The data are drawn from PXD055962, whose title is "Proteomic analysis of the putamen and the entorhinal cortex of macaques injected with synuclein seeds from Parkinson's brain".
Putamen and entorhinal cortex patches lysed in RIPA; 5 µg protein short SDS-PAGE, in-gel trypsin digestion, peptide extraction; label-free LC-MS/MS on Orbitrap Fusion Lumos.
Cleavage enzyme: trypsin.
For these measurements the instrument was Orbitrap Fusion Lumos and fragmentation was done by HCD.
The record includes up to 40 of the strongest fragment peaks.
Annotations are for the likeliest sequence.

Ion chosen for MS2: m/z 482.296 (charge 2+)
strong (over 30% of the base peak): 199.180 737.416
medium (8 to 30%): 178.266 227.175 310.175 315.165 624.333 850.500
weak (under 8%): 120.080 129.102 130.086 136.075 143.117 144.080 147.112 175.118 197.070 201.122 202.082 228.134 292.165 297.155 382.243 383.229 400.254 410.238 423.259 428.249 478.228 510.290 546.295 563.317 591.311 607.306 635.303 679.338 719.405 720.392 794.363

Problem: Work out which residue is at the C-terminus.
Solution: Lysine, symbol K.

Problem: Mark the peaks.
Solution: y1 +K (147.112) | y2 +Y (310.175) | y3 +L (423.259) | y4 +S (510.290) | y5 +N (624.333) | y6 +I (737.416) | y7 +I (850.500) | b2 +LI (227.175) | y1-H2O (129.102) | y1-NH3 (130.086) | y2-H2O (292.165) | y5-NH3 (607.306) | y6-H2O (719.405) | y6-NH3 (720.392) | a2 (199.180) | int SL (201.122) | int NS (202.082) | int IN (228.134) | int INS-H2O (297.155) | int INS (315.165) | int IINS (428.249) | int NSLY (478.228) | imm Y (136.075)

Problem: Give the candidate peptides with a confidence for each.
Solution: LIINSLYK (firm, 99%)